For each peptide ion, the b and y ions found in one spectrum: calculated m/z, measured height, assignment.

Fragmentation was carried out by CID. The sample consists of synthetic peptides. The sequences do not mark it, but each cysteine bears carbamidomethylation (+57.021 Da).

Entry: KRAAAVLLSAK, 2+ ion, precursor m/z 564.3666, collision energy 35
  218.150 51 = y2
  266.179 17 = y5^2
  285.203 26 = b2
  299.195 96 = b6^2
  305.182 117 = y3
  351.231 16 = y7^2
  355.737 61 = b7^2
  356.240 20 = b3
  412.279 46 = b8^2
  418.266 97 = y4
  422.269 44 = y9^2
  427.278 90 = b4
  498.315 92 = b5
  500.319 999 = y10^2
  597.383 55 = b6
  630.419 31 = y6
  701.456 25 = y7
  710.467 178 = b7
  772.493 48 = y8
  823.551 202 = b8
  843.530 77 = y9
  910.583 52 = b9
  981.620 311 = b10
  999.631 125 = y10

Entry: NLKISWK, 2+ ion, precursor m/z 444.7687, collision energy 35
  147.113 469 = y1
  228.134 199 = b2
  235.160 161 = b4^2
  267.158 10 = y4^2
  331.205 258 = y5^2
  333.192 158 = y2
  356.229 102 = b3
  371.716 236 = b6^2
  387.747 441 = y6^2
  420.224 430 = y3
  469.313 128 = b4
  533.308 620 = y4
  556.345 112 = b5
  661.403 999 = y5
  742.425 631 = b6
  774.487 88 = y6

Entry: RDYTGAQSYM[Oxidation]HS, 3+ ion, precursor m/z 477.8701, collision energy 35
  218.103 2 = b3^2
  243.109 51 = y2
  272.135 12 = b2
  277.107 66 = y4^2
  297.138 42 = b5^2
  320.623 291 = y5^2
  332.656 811 = b6^2
  384.653 681 = y6^2
  390.144 223 = y3
  396.685 703 = b7^2
  420.171 116 = y7^2
  435.199 44 = b3
  440.201 779 = b8^2
  448.682 97 = y8^2
  499.206 44 = y9^2
  521.733 75 = b9^2
  536.246 148 = b4
  553.208 656 = y4
  580.737 6 = y10^2
  593.268 567 = b5
  595.251 95 = b10^2
  638.251 9 = y11^2
  640.240 999 = y5
  664.305 768 = b6
  768.298 172 = y6
  792.363 180 = b7
  839.335 9 = y7
  879.396 37 = b8
  896.357 2 = y8

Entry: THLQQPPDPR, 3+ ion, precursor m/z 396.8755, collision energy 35
  120.061 10 = b2^2
  175.119 27 = y1
  176.603 2 = b3^2
  239.114 22 = b2
  240.632 44 = b4^2
  242.629 47 = y4^2
  272.172 683 = y2
  291.156 999 = y5^2
  304.661 551 = b5^2
  352.198 28 = b3
  353.188 308 = b6^2
  355.185 42 = y6^2
  387.199 210 = y3
  401.714 5 = b7^2
  419.214 5 = y7^2
  459.227 460 = b8^2
  480.257 265 = b4
  484.251 443 = y4
  507.754 4 = b9^2
  544.286 18 = y9^2
  581.304 524 = y5
  608.315 634 = b5
  705.368 12 = b6
  802.421 1 = b7